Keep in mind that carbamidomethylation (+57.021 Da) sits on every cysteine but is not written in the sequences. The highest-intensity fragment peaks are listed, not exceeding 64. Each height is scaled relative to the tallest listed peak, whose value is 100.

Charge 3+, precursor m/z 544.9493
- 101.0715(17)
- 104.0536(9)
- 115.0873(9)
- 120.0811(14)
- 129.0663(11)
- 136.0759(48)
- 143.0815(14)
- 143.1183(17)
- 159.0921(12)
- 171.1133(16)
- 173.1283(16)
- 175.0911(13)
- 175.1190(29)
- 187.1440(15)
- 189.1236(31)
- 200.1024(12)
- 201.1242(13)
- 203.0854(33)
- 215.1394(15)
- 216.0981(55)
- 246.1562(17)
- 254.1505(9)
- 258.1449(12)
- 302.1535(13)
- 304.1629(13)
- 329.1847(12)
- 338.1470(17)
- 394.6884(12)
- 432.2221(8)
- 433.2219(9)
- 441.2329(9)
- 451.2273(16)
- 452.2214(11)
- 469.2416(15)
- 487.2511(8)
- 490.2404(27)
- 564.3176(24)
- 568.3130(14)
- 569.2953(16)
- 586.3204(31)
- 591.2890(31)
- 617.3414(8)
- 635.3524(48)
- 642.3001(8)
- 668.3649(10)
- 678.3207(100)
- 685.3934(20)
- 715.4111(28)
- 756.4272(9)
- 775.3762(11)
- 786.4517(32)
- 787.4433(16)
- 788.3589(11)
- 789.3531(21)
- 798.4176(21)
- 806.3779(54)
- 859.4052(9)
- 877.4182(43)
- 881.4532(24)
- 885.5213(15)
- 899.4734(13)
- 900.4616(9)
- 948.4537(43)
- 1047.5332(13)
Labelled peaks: {"101.0715": "immonium Q", "115.0873": "internal AA-CO", "143.0815": "internal AA", "143.1183": "internal AV-CO", "159.0921": "immonium W", "171.1133": "internal AV", "173.1283": "internal LS-CO", "175.1190": "y1", "200.1024": "internal AQ", "201.1242": "internal LS", "216.0981": "b2", "258.1449": "internal SAV", "304.1629": "y2", "329.1847": "b3", "394.6884": "y6-H2O(2+)", "469.2416": "b5-H2O", "487.2511": "b5", "490.2404": "y3", "568.3130": "b6-H2O", "569.2953": "b6-NH3", "586.3204": "b6", "591.2890": "y4", "668.3649": "b7-NH3", "678.3207": "y5", "685.3934": "b7", "756.4272": "b8", "789.3531": "y6-NH3", "806.3779": "y6", "859.4052": "y7-H2O", "877.4182": "y7", "948.4537": "y8"}
Proposed peptide: TNLSAVVAAQSTWER [0.99]
Modifications: none; Precursor error: -0.4 ppm
Probable second peptide in the scan: MAVAGLLADAR, 2+, precursor 544.30. Ions: b2 203.0854, y2 246.1562, b3 302.1535, y4 432.2221, y7 715.4111, y8 786.4517, y9 885.5213

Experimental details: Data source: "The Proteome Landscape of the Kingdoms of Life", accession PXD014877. Recorded for this sample: organism: Gallus gallus; fraction: high-pH fraction 7. Peptides were generated by digestion with trypsin. Recorded with HCD fragmentation (instrument: Q Exactive).